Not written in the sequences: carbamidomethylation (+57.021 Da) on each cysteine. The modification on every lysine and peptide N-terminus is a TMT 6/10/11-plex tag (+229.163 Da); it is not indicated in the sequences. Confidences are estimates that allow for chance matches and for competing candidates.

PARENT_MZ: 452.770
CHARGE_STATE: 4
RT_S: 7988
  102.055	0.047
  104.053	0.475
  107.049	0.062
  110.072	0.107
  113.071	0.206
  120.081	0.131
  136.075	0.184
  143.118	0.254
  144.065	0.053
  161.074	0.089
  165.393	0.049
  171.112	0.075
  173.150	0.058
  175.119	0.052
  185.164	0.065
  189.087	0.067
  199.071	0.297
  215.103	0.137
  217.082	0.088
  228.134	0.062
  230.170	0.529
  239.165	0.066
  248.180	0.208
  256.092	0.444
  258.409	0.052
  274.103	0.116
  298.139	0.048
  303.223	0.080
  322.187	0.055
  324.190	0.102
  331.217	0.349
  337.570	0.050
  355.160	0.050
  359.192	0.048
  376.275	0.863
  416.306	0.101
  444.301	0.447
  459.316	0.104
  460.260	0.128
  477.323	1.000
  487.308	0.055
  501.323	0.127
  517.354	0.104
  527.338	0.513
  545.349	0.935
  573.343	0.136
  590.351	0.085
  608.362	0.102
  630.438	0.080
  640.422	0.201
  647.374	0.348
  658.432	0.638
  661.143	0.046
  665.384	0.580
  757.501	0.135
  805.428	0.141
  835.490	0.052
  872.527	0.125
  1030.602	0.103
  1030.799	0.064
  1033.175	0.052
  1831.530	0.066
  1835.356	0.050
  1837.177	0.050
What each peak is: 376.28 [y(1) +K] | 477.32 [y(2) +T] | 239.17 [y(2)++] | 608.36 [y(3) +M] | 665.38 [y(4) +G] | 835.49 [y(6) +GI] | 331.22 [b(1) +T] | 444.30 [b(2) +L] | 545.35 [b(3) +T] | 658.43 [b(4) +I] | 757.50 [b(5) +V] | 872.53 [b(6) +D] | 1030.60 [b(8) +TG] | 459.32 [y(2)-H2O] | 590.35 [y(3)-H2O] | 647.37 [y(4)-H2O] | 324.19 [y(4)-H2O++] | 460.26 [y(7)-NH3++] | 527.34 [b(3)-H2O] | 640.42 [b(4)-H2O] | 303.22 [a(1)] | 416.31 [a(2)] | 517.35 [a(3)] | 630.44 [a(4)] | 143.12 [int GI-CO] | 171.11 [int GI] | 189.09 [int DT-CO] | 199.07 [int DT-H2O] | 215.10 [int VD] | 217.08 [int DT] | 228.13 [int GIG] | 256.09 [int DTG-H2O] | 274.10 [int DTG] | 104.05 [Imm-M] | 230.17 [tag ion]
Putative peptide: TLTIVDTGIGMTK
Confidence: 0.50
Other possibilities: TLTLVDTGIGMTK (prob. 0.50)
I/L variants: identical fragment masses.

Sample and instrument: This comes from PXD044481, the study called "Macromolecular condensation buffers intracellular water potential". Organism: Mus musculus. The sample: material: primary lung fibroblasts; tmt channels: control, hypoosmotic, hyperosmotic, low temperature, high temperature (duplicates) mixed in one run. Protease used: trypsin. Instrument: Q Exactive; fragmentation: HCD.